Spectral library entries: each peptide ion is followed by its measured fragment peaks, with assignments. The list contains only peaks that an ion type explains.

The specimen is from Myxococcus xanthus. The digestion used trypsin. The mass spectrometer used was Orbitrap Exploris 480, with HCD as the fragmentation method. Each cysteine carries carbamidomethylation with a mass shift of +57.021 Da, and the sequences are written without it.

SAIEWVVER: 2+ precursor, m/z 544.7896
272.161 Th, 19.0 = b3
304.161 Th, 8.8 = y2
316.131 Th, 3.3 = internal-EW
336.180 Th, 3.4 = y5-NH3++
401.203 Th, 6.5 = b4
403.231 Th, 25.6 = y3
465.758 Th, 4.0 = y7++
502.299 Th, 35.6 = y4
587.282 Th, 3.6 = b5
688.378 Th, 100.0 = y5
799.409 Th, 9.7 = y6-H2O
817.419 Th, 99.6 = y6
930.504 Th, 31.9 = y7
Confidence in the match: confident, 99%